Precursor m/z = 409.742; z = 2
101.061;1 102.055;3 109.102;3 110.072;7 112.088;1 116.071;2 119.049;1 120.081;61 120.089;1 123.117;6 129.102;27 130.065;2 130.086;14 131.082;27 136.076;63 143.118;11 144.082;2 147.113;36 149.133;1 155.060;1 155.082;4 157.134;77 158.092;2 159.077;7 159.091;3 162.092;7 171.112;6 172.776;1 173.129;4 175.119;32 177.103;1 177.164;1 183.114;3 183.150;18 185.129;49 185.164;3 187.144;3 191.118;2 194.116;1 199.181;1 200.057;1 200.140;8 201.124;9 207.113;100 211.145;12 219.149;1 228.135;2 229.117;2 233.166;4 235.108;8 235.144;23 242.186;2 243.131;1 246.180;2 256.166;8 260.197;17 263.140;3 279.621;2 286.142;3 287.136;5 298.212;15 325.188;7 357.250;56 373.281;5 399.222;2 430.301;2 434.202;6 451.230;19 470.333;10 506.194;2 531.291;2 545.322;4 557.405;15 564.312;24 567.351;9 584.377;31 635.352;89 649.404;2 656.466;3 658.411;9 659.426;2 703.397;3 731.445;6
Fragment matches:
y1 +K: 147.113
y2 +I: 260.197
y3 +P: 357.250
y4 +L: 470.333
y5 +N: 584.377
y6 +F: 731.445
b2 +SF: 235.108
y1-H2O: 129.102
y1-NH3: 130.086
y2-H2O: 242.186
y5-NH3: 567.351
a2: 207.113
int. NLP: 325.188
imm(F): 120.081
Suggested sequence: SFNLPIK
How sure: very high
Mods: none
Bond coverage: 6 of 6
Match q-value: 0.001
Organism: Trypanosoma brucei
Precursor neutral mass: 817.469 Da

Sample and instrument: Biological source: Trypanosoma brucei. Recorded for this sample: material: cells; time: bloodstream form. Peptides were produced with trypsin as the protease. MS used: Q Exactive. Note that fragments of known charge are reported as if singly charged.